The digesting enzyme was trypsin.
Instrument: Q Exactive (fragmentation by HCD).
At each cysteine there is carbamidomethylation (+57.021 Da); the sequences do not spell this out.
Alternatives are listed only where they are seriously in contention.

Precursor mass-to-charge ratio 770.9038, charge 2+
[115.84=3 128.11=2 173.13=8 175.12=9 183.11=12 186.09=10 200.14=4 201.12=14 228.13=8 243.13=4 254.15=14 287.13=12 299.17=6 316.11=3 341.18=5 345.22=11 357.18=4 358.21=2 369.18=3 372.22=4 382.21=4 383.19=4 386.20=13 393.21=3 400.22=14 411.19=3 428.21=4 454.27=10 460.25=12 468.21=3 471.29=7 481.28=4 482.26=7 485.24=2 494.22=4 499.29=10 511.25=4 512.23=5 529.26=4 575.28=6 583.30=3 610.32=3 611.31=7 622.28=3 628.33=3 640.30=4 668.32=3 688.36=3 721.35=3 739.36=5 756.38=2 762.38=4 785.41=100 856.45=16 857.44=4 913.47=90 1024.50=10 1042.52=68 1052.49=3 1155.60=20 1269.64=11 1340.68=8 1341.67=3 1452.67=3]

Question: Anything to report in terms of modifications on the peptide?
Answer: None to report.

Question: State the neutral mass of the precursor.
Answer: Neutral mass: 1539.793 Da; formula: (m/z − 1.00728) × 2.

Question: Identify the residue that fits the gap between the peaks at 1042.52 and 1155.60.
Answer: It works out to 113.08, which fits leucine or isoleucine (L/I) (residue mass 113.08).

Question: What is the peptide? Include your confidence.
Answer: VTANLEGAPIDDAVR
Certainty: near certain
Close rivals: none

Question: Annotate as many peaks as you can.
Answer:
173.13,a2
175.12,y1
183.11,b2-H2O
186.09,internal AN
200.14,internal NL-CO
201.12,b2
228.13,internal NL
243.13,internal LE
254.15,b3-H2O
287.13,internal TAN
299.17,internal ANL
345.22,y3
357.18,internal NLE
358.21,a4
369.18,b4-NH3
386.20,b4
393.21,y7^2
400.22,internal TANL
428.21,internal ANLE
460.25,y4
471.29,a5
481.28,b5-H2O
482.26,b5-NH3
499.29,b5
512.23,internal PIDDA
575.28,y5
610.32,b6-H2O
611.31,b6-NH3
628.33,b6
668.32,b7-NH3
688.36,y6
739.36,b8-NH3
756.38,b8
762.38,precursor-NH3^2
785.41,y7
856.45,y8
913.47,y9
1024.50,y10-H2O
1042.52,y10
1155.60,y11
1269.64,y12
1340.68,y13

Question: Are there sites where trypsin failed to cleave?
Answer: There are none.

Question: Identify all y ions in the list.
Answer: y1, y3, y4, y5, y6, y7, y8, y9, y10, y11, y12 and y13.